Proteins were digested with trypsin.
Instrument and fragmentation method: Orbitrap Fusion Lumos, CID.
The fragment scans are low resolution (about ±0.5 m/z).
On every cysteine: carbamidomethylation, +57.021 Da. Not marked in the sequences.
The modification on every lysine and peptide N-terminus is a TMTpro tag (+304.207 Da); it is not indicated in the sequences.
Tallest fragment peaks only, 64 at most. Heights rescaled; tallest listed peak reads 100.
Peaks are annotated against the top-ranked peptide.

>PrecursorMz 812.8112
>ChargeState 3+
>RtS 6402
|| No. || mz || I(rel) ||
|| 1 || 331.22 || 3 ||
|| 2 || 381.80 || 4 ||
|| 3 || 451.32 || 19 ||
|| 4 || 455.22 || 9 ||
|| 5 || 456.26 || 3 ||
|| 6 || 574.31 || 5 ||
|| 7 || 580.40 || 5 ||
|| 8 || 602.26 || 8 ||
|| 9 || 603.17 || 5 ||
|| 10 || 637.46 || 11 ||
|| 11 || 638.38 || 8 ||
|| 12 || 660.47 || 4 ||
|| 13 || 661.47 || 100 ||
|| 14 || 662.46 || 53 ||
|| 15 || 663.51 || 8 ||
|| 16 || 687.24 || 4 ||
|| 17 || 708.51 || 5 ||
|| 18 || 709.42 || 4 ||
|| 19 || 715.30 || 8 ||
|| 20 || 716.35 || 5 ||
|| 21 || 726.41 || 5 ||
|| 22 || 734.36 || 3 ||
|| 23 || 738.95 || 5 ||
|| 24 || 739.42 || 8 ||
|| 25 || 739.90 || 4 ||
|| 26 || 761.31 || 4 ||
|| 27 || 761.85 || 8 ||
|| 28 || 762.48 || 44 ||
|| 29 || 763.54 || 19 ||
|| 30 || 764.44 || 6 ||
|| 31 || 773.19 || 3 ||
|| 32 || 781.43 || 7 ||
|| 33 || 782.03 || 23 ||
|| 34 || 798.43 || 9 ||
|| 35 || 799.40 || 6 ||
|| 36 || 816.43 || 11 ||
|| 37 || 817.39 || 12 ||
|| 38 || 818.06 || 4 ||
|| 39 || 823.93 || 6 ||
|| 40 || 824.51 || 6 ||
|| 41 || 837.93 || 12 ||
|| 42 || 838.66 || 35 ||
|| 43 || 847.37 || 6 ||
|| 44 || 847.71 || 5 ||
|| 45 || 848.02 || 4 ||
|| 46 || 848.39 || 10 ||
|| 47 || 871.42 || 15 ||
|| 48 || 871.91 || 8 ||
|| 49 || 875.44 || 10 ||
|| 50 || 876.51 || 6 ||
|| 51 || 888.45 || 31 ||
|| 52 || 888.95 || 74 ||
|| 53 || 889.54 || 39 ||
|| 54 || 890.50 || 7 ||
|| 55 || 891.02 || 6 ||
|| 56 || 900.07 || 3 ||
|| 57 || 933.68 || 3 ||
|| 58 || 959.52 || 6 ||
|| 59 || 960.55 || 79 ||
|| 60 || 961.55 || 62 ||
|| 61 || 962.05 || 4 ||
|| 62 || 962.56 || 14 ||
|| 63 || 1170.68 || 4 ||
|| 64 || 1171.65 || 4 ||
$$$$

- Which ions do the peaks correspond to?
  y3 661.47, b6 960.55, b13^2 888.95, y3 isotope 662.46, y4 762.48, y4 isotope 763.54, y1 451.32, b12^2 837.93, y5 875.44, b11^2 781.43, y5 isotope 876.51, y10^2 738.95, b8 1170.68, y4^2 381.80, y3^2 331.22, b4 734.36

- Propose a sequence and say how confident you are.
  ATQELIPIEDFITPLK
Match confidence: 99%
Close rivals: -

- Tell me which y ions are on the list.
  y1, y3, y4, y5 and y10.